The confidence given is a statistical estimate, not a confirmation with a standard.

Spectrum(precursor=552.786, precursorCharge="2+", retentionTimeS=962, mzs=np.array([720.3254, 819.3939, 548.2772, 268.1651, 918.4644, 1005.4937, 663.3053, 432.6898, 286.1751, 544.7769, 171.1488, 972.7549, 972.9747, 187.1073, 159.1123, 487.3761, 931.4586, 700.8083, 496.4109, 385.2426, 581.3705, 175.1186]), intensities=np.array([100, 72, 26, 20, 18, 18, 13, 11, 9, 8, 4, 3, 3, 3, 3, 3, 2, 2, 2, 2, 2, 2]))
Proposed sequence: VSVVGDSQSAR
Estimated probability: 0.99
Runners-up: -
Modified residues: none | Elemental formula: C44H77N15O18 | Matched intensity: 87% | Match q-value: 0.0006 | From protein: Uncharacterized protein (SS50377_12200, V6M3E1) | Residues: 301-311 | Measured neutral mass: 1103.557 Da | Stretches of unproven order: S7-A10
Fragment assignments: y7 (720.3254) | y8 (819.3939) | y5 (548.2772) | b3-18 (268.1651) | y9 (918.4644) | y10 (1005.4937) | y6 (663.3053) | b3 (286.1751) | b2 (187.1073) | a2 (159.1123) | b4 (385.2426) | y1 (175.1186)

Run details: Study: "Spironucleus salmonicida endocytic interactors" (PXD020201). The sample material stems from Spironucleus salmonicida. Recorded for this sample: extract: native anti-HA co-immunoprecipitation eluate. Protein cleavage by trypsin. Spectra from Orbitrap Fusion Lumos.